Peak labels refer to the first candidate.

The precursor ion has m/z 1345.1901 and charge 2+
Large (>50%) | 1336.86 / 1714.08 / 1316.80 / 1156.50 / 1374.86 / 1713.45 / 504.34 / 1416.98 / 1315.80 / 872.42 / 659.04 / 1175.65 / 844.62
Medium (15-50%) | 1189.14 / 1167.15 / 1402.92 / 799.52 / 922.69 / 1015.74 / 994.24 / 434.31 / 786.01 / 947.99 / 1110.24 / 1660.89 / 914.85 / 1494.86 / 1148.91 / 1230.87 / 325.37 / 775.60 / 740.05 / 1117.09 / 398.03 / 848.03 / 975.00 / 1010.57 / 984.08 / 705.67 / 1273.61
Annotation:
  1315.80 y13
  1416.98 y14 +T
  914.85 y18^2
  1316.80 y26^2
  504.34 b5
  775.60 b8 +AEA
  1273.61 b13
  1374.86 b14 +T
  844.62 b9-H2O
Rank 1: GVIAYAEASDPAKTPAETETAAGVLTR
ID confidence: 60%
Runners-up: none in contention

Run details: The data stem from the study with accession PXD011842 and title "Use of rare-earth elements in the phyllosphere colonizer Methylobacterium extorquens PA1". The biological material was derived from Methylorubrum extorquens PA1. The sample: strain: PA1; material: bacterial cells. Enzyme: trypsin. Acquisition: HCD on Orbitrap Fusion. The fragment scans are low resolution (about ±0.5 m/z).